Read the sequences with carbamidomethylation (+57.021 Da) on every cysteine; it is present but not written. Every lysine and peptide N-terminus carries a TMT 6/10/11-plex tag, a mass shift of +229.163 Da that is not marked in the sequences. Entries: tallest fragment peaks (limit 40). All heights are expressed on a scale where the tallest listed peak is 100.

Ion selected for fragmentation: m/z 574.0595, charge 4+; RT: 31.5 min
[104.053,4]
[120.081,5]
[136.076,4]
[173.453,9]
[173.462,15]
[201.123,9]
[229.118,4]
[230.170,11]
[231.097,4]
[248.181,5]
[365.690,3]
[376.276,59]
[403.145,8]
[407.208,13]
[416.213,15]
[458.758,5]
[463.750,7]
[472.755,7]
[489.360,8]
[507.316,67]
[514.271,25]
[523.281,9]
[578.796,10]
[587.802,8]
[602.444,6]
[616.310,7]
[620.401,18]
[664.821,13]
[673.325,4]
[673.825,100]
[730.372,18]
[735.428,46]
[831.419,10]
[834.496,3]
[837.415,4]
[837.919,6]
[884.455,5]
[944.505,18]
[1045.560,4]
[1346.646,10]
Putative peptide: FHSETLTEGDLVDLMK
Posterior probability: 99%
Error: +0.5 ppm | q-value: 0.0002 | Protein's organism: Homo sapiens | Neutral mass: 2292.209 Da | Order not fixed by the main ion series: F1-E4
Fragment assignments: 673.83 = b10++, 507.32 = y2, 376.28 = y1, 735.43 = y4, 514.27 = b7-H2O++, 944.51 = b6, 730.37 = b4, 620.40 = y3, 416.21 = b5++, 664.82 = b10-H2O++, 407.21 = b5-H2O++, 230.17 = intact tag, 1346.65 = b10, 578.80 = b8-H2O++, 831.42 = b5, 201.12 = int. DL-CO, 523.28 = b7++, 587.80 = b8++, 403.15 = int. TEGD, 472.76 = b6++, 616.31 = b9++, 463.75 = b6-H2O++, 837.92 = b13++ iso1, 120.08 = Imm-F, 1045.56 = b7, 837.42 = b13++, 229.12 = int. DL, 231.10 = int. ET, 104.05 = Imm-M, 365.69 = b4++, 834.50 = y5

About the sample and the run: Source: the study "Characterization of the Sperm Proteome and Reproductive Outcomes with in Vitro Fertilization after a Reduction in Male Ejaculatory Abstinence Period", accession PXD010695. Organism: Homo sapiens. Experimental condition: material: sperm from semen; clinical group: normal. Protein digestion was performed with trypsin. The instrument in this experiment was Orbitrap Fusion; ions were fragmented by HCD.